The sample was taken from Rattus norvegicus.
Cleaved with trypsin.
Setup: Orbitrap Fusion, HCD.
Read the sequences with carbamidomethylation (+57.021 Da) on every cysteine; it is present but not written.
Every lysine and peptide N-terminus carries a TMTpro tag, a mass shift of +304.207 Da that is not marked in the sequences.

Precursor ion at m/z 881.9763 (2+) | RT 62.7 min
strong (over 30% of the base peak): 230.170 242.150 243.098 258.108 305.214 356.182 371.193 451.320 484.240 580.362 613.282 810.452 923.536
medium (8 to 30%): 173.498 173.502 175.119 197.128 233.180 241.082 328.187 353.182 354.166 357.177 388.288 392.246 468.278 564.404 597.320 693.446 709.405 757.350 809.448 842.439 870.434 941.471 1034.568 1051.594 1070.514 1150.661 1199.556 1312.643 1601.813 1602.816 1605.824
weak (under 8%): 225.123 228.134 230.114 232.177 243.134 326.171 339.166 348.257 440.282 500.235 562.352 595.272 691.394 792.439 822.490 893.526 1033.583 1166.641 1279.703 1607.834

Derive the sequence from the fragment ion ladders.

The precursor m/z of 881.9763 at charge 2+ translates to a neutral mass of 1761.938 Da.

In the y series, reading runs from the C-terminus and begins at water plus a proton (19.018):
y1 451.320: +432.302 = K(+304.21)
y2 564.404: +113.084 = L/I
y3 693.446: +129.042 = E
y4 822.490: +129.044 = E
y5 893.526: +71.036 = A
y7 1166.641: +273.115 = a mass that would fit C(+57.02) + L/I, or S + W
The gap from the last y ion to the whole peptide (MH+) is 596.30, which corresponds to a mass that would fit E + Y, after taking off the terminal +304.21

b series, read from the N-terminus, starting from a proton (1.007):
b1 468.278: +467.271 = Y with the terminal +304.21
b2 597.320: +129.042 = E
b3 757.350: +160.030 = C(+57.02)
b4 870.434: +113.084 = L/I
b5 941.471: +71.037 = A
b6 1070.514: +129.043 = E
b7 1199.556: +129.042 = E
b8 1312.643: +113.087 = L/I
Difference between MH+ less water and the last b ion: 432.29 = K(+304.21)

Spectrum assigned to YECLAEEIK (calc. 1761.947 Da). The mass differences alone cannot distinguish L from I.

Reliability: near certain
Peak identities:
305.214 intact tag
440.282 a1
451.320 y1
468.278 b1
564.404 y2
597.320 b2
693.446 y3
757.350 b3
822.490 y4
842.439 a4
870.434 b4
893.526 y5
941.471 b5
1070.514 b6
1166.641 y7
1199.556 b7
1312.643 b8